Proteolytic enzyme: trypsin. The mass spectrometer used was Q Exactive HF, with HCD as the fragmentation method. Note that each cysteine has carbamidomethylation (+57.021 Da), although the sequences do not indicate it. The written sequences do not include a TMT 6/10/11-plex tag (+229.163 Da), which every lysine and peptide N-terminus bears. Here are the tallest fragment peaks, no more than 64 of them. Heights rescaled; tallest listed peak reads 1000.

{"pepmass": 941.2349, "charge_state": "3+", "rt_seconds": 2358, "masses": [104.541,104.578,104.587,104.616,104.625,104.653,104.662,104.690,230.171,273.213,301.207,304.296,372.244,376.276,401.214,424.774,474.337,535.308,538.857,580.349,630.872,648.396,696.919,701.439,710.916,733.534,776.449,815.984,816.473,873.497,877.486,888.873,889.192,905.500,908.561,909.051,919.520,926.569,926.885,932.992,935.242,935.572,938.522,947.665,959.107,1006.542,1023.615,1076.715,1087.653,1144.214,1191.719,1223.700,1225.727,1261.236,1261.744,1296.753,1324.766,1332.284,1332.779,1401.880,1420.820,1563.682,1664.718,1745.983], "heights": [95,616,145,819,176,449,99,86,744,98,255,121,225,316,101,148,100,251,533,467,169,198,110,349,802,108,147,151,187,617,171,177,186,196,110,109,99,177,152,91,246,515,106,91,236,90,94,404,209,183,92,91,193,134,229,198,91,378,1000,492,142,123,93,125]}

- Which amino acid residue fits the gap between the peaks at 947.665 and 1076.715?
  The distance between the peaks is 129.050, which fits the residue mass of glutamate (E), 129.043.

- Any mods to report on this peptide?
  No modifications to list.

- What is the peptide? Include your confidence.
  AAYLQETGKPLDETLKK
Certainty: 0.99

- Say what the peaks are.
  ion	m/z
y1	376.276
y2	733.534
y4	947.665
y4++	474.337
y5	1076.715
y5++	538.857
y8	1401.880
y8++	701.439
y11++	959.107
y12++	1023.615
y13++	1087.653
y15++	1225.727
y16++	1261.236
b1	301.207
b2	372.244
b3	535.308
b4	648.396
b5	776.449
b6	905.500
b7	1006.542
b9	1420.820
b9++	710.916
b11++	815.984
b12	1745.983
b12++	873.497
b16++	1223.700
a1	273.213
whole tag	230.171
y16++ isotope	1261.744

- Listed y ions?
  y1, y2, y4, y5, y8, y11, y12, y13, y15 and y16.

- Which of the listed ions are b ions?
  b1, b2, b3, b4, b5, b6, b7, b9, b11, b12 and b16.

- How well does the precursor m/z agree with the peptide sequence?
  Referenced to the computed m/z of 941.2330, the error is +2.0 ppm.